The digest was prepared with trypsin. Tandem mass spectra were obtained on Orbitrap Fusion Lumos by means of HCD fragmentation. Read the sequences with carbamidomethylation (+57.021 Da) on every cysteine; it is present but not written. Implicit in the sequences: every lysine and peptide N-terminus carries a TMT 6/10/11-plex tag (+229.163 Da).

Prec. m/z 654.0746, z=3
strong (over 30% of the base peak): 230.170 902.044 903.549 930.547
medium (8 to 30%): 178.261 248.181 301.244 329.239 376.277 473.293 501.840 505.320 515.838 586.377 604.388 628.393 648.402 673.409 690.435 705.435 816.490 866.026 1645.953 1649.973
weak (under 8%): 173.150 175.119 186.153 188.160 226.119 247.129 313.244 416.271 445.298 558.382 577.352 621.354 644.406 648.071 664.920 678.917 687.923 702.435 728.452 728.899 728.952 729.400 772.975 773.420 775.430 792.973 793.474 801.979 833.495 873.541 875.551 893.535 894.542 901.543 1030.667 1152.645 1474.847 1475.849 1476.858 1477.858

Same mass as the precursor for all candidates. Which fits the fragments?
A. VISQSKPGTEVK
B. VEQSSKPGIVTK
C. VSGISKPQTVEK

Chosen: C (VSGISKPQTVEK).

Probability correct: 0.99
Fragment annotation:
mz,ion
230.170,whole tag
930.547,y6
376.277,y1
515.838,b6²⁺
301.244,a1
329.239,b1
505.320,y2
816.490,y11²⁺
705.435,y4
586.377,b4
473.293,b3
604.388,y3
673.409,b5
628.393,b8²⁺
648.402,parent-NH3³⁺
416.271,b2
793.474,b11²⁺ M+1
678.917,b9²⁺
558.382,a4
687.923,y8²⁺
644.406,y7²⁺
1030.667,b6
833.495,y5
792.973,b11²⁺
728.952,b10²⁺ M+1
772.975,y10²⁺
648.071,parent-H2O³⁺
445.298,a3
226.119,internal-PQ
728.452,b10²⁺